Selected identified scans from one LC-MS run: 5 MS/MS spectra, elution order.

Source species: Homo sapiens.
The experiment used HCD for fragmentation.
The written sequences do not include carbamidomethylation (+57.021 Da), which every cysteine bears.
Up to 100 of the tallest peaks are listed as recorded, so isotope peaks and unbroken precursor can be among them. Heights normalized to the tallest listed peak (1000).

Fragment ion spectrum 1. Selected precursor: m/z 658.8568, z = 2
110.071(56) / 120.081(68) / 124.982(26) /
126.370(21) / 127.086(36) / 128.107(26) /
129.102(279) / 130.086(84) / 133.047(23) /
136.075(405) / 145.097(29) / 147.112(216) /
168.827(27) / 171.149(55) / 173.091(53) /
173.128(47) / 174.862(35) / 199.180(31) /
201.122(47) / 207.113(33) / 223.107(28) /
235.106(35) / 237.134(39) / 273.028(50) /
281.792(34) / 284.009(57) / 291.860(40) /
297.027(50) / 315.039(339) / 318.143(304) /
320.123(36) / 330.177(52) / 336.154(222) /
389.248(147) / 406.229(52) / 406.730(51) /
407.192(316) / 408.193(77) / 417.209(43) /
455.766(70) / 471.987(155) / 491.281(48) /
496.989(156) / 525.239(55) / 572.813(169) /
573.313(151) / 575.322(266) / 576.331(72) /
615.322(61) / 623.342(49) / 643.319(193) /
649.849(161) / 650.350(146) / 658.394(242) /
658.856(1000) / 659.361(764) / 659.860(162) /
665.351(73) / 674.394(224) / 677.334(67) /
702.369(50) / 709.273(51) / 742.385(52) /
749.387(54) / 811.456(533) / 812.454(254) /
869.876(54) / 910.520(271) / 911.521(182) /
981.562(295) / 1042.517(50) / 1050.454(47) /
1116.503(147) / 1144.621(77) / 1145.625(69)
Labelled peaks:
147.112,y1
389.248,y3
575.322,y4
674.394,y5
811.456,y6
406.229,y6(2+)
910.520,y7
455.766,y7(2+)
981.562,y8
491.281,y8(2+)
1144.621,y9
572.813,y9(2+)
623.342,y10(2+)
173.091,b2
336.154,b3
407.192,b4
643.319,b6
742.385,b7
1042.517,b9
129.102,y1-H2O
130.086,y1-NH3
318.143,b3-H2O
145.097,a2
615.322,a6
649.849,precursor-H2O(2+)
658.856,precursor(2+)
207.113,YA-CO internal
235.106,YA internal
237.134,VH internal
110.071,imm. H
136.075,imm. Y
406.730,y6(2+)+i
408.193,b4+i
573.313,y9(2+)+i
576.331,y4+i
650.350,precursor-H2O(2+)+i
659.361,precursor(2+)+i
659.860,precursor(2+)+2i
812.454,y6+i
911.521,y7+i
1145.625,y9+i
Candidate: ATYAVHVWNKK
Certainty: confident

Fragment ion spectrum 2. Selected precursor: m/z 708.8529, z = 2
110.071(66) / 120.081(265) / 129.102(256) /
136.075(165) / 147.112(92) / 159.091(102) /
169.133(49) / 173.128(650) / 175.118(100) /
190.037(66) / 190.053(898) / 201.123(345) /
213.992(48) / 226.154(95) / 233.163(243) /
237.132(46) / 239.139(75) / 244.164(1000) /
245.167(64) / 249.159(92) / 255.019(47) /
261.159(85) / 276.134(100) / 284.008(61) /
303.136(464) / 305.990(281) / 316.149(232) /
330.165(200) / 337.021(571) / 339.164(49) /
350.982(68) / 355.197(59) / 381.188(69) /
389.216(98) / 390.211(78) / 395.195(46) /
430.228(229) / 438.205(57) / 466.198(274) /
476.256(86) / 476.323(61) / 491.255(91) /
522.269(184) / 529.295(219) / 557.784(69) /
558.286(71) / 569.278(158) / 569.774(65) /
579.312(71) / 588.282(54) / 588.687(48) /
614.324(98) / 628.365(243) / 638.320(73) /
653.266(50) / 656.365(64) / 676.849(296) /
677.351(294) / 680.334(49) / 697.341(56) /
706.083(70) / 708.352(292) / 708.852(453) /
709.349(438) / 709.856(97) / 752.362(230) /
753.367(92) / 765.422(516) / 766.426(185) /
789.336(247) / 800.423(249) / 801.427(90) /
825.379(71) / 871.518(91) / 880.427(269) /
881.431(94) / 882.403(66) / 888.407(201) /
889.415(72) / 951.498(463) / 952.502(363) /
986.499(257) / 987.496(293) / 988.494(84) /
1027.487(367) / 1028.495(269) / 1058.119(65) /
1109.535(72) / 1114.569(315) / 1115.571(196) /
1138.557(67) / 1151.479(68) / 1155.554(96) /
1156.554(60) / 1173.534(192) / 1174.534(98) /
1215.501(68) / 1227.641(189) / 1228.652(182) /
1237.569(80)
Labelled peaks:
147.112,y1
244.164,y2
430.228,y4
529.295,y5
628.365,y6
765.422,y7
951.498,y8
476.256,y8(2+)
1114.569,y9
557.784,y9(2+)
1227.641,y10
614.324,y10(2+)
190.053,b1
303.136,b2
466.198,b3
789.336,b5
888.407,b6
1173.534,b9
129.102,y1-H2O
226.154,y2-H2O
355.197,y3-H2O
239.139,b2-CH4SO
588.282,b4-CH4SO
1109.535,b9-CH4SO
438.205,a3
676.849,precursor-CH4SO(2+)
708.852,precursor(2+)
237.132,HV internal
110.071,imm. H
136.075,imm. Y
159.091,imm. W
245.167,y2+i
558.286,y9(2+)+i
677.351,precursor-CH4SO(2+)+i
709.349,precursor(2+)+i
709.856,precursor(2+)+2i
766.426,y7+i
889.415,b6+i
952.502,y8+i
1115.571,y9+i
1174.534,b9+i
1228.652,y10+i
Candidate: (ac)-M(ox)IYWHVVGEPK
Certainty: confident

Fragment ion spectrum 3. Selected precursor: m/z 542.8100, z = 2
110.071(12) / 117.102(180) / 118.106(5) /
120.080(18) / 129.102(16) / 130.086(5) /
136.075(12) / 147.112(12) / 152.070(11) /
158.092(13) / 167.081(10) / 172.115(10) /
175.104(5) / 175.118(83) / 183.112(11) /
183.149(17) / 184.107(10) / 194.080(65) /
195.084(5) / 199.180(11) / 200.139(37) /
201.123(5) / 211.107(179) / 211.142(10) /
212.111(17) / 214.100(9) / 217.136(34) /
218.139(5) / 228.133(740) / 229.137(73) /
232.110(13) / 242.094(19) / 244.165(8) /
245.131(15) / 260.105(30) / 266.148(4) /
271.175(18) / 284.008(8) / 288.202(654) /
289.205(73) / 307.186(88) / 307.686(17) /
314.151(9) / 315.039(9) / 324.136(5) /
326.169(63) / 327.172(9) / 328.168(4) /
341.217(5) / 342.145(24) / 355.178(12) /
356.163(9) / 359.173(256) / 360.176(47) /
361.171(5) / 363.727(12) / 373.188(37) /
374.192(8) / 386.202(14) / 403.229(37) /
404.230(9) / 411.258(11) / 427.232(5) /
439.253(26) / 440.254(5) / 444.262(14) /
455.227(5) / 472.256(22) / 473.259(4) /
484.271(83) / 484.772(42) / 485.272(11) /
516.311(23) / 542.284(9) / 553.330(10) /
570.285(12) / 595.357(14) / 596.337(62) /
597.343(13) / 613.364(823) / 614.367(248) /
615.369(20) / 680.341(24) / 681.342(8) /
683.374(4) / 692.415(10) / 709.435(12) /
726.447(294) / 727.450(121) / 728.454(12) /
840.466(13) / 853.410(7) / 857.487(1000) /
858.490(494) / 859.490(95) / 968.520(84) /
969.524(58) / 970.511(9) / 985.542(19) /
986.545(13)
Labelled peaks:
175.118,y1
288.202,y2
403.229,y3
516.311,y4
613.364,y5
307.186,y5(2+)
726.447,y6
363.727,y6(2+)
857.487,y7
985.542,y8
228.133,b2
359.173,b3
472.256,b4
158.092,y1-NH3
271.175,y2-NH3
386.202,y3-NH3
595.357,y5-H2O
596.337,y5-NH3
840.466,y7-NH3
968.520,y8-NH3
484.271,y8-H2O(2+)
211.107,b2-NH3
342.145,b3-NH3
455.227,b4-NH3
200.139,a2
444.262,a4
183.149,LP-CO internal
211.142,LP internal
217.136,ML-CO internal
232.110,QM-CO internal
245.131,ML internal
260.105,QM internal
326.169,PLD internal
373.188,QML internal
439.253,LPLD internal
212.111,b2-NH3+i
218.139,ML-CO internal+i
229.137,b2+i
289.205,y2+i
307.686,y5(2+)+i
327.172,PLD internal+i
360.176,b3+i
374.192,QML internal+i
404.230,y3+i
440.254,LPLD internal+i
473.259,b4+i
484.772,y8-H2O(2+)+i
485.272,y8-H2O(2+)+2i
597.343,y5-NH3+i
614.367,y5+i
615.369,y5+2i
727.450,y6+i
728.454,y6+2i
858.490,y7+i
859.490,y7+2i
969.524,y8-NH3+i
986.545,y8+i
Candidate: VQMLPLDLR
Certainty: confident

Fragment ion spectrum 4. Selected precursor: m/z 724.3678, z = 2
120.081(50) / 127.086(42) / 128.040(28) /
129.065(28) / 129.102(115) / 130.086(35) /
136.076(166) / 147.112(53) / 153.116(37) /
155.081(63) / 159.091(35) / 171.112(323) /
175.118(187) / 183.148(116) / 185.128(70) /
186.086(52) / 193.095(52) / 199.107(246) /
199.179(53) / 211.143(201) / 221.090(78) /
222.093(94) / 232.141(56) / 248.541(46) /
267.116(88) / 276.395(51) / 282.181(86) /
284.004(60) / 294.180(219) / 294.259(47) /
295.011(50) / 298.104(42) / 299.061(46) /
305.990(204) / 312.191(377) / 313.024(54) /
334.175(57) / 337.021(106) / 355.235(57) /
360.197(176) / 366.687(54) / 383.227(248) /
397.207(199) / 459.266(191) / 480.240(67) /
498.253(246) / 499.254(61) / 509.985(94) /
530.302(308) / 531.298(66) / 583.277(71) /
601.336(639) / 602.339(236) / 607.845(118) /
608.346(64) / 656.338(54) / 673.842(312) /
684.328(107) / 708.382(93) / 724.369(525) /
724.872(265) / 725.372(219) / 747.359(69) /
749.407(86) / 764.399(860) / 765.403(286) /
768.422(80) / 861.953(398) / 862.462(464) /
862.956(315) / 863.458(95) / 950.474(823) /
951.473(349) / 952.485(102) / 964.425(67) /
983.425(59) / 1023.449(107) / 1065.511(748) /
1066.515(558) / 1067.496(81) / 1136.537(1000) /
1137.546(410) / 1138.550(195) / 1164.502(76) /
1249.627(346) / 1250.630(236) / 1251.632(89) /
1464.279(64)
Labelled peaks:
175.118,y1
232.141,y2
360.197,y3
459.266,y4
530.302,y5
601.336,y6
764.399,y7
950.474,y8
1065.511,y9
1136.537,y10
1249.627,y11
673.842,y12(2+)
199.107,b2
312.191,b3
383.227,b4
498.253,b5
684.328,b6
294.180,b3-H2O
480.240,b5-H2O
171.112,a2
355.235,a4
656.338,a6
724.369,precursor(2+)
183.148,PL-CO internal
185.128,LA internal
186.086,QG internal
211.143,PL internal
282.181,PLA internal
397.207,PLAD internal
136.076,imm. Y
159.091,imm. W
499.254,b5+i
602.339,y6+i
724.872,precursor(2+)+i
725.372,precursor(2+)+2i
765.403,y7+i
951.473,y8+i
1066.515,y9+i
1137.546,y10+i
1138.550,y10+2i
1250.630,y11+i
1251.632,y11+2i
Candidate: TPLADWYAAVQGR
Certainty: confident

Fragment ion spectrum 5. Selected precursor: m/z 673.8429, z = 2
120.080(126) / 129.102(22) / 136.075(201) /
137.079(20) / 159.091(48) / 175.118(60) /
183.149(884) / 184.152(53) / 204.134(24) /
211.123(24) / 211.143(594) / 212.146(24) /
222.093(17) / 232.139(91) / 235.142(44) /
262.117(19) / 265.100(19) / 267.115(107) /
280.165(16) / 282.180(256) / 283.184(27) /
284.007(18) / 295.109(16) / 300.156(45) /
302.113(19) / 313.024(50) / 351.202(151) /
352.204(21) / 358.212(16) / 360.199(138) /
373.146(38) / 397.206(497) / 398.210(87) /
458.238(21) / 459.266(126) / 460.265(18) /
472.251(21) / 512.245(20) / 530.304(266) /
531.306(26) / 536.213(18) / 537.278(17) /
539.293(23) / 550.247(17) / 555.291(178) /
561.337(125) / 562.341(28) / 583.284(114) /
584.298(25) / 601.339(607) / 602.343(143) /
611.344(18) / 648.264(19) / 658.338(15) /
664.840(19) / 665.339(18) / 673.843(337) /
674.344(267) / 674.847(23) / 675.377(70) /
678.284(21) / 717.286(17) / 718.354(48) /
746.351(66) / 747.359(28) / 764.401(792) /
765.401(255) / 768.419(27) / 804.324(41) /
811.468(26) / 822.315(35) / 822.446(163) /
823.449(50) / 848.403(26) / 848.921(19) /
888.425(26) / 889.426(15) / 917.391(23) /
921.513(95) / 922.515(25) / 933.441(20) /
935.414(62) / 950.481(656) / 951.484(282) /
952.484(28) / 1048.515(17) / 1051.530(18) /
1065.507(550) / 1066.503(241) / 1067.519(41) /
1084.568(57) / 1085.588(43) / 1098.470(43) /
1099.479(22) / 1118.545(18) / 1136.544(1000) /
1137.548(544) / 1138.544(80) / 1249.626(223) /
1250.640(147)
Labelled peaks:
175.118,y1
232.139,y2
360.199,y3
459.266,y4
530.304,y5
601.339,y6
764.401,y7
950.481,y8
1065.507,y9
1136.544,y10
1249.626,y11
211.143,b2
282.180,b3
397.206,b4
583.284,b5
746.351,b6
888.425,b8
183.149,a2
555.291,a5
718.354,a6
664.840,precursor-H2O(2+)
673.843,precursor(2+)
300.156,LAD internal
302.113,DW internal
373.146,ADW internal
536.213,ADWY internal
136.075,imm. Y
159.091,imm. W
137.079,imm. Y+i
184.152,a2+i
212.146,b2+i
283.184,b3+i
398.210,b4+i
460.265,y4+i
531.306,y5+i
602.343,y6+i
665.339,precursor-H2O(2+)+i
674.344,precursor(2+)+i
674.847,precursor(2+)+2i
747.359,b6+i
765.401,y7+i
889.426,b8+i
951.484,y8+i
952.484,y8+2i
1066.503,y9+i
1137.548,y10+i
1138.544,y10+2i
1250.640,y11+i
Candidate: PLADWYAAVQGR
Certainty: confident